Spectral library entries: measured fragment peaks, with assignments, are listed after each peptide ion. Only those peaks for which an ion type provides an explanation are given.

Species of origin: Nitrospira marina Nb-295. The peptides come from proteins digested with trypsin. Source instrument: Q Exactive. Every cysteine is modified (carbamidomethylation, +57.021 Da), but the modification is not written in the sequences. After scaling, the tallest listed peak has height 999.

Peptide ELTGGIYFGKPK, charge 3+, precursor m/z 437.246
198.088 30 internal TGG-H2O
215.139 658 a2
216.098 498 internal TGG
225.123 189 b2-H2O
226.155 236 y2-H2O
228.135 197 internal GGI
243.135 83 b2
244.166 999 y2
283.174 35 internal GKP
288.679 64 y5^2
326.172 135 b3-H2O
329.183 118 internal LTGG
333.192 180 internal FGK
368.161 82 internal YFG
370.212 61 y6^2
372.260 80 y3
411.274 21 y4-H2O
429.283 764 y4
440.212 133 b5-H2O
458.229 24 b5
483.775 36 y9^2
496.256 101 internal YFGK
525.300 34 y10-H2O^2
553.299 38 b6-H2O
576.351 782 y5
739.414 795 y6
909.517 72 y8
966.542 62 y9
ID confidence: very high

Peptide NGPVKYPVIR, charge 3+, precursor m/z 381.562
158.093 115 y1-NH3
172.072 71 b2
175.119 575 y1
242.666 226 y4^2
252.098 84 b3-NH3
254.150 53 internal GPV
269.124 44 b3
271.176 121 y2-NH3
288.203 685 y2
310.212 22 internal PVI
325.222 41 internal PVK
340.198 22 a4
351.165 82 b4-NH3
368.193 44 b4
387.272 512 y3
467.298 81 y4-NH3
484.325 999 y4
488.285 41 internal PVKY
642.327 92 b6-NH3
647.385 449 y5
775.483 236 y6
ID confidence: very high

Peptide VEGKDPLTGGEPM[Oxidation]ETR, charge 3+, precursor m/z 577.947
158.093 33 y1-NH3
159.076 109 internal TG
175.119 264 y1
183.149 176 internal PL-CO
186.123 158 internal GK
187.071 95 internal EG
199.108 29 b4-NH3^2
201.123 688 a2
211.144 85 internal PL
213.086 49 internal DP
215.139 23 internal LT
216.098 111 internal TGG
229.118 393 b2
244.093 47 internal GGE
276.167 259 y2
293.152 44 y5-CH4SO^2
297.155 25 internal EGK-H2O
301.151 143 internal GKD
312.190 31 internal PLT
313.661 42 b6^2
315.165 33 internal EGK
325.152 543 y5^2
326.172 33 internal DPL
345.141 42 internal TGGE
369.214 43 internal PLTG
398.203 36 internal GKDP
405.209 132 y3
414.235 30 b4
430.193 122 internal EGKD
488.246 98 y4-CH4SO
511.253 39 b5-H2O
529.262 186 b5
552.244 151 y4
555.274 40 internal PLTGGE
585.298 810 y5-CH4SO
626.313 88 b6
649.297 999 y5
739.393 141 b7
752.364 44 y14^2
771.366 101 y7-CH4SO
816.886 36 y15^2
828.382 375 y8-CH4SO
835.364 114 y7
840.448 34 b8
892.377 390 y8
929.434 349 y9-CH4SO
993.428 261 y9
1083.540 39 b11
1139.572 126 y11-CH4SO
1203.562 166 y11
1318.595 46 y12
ID confidence: very high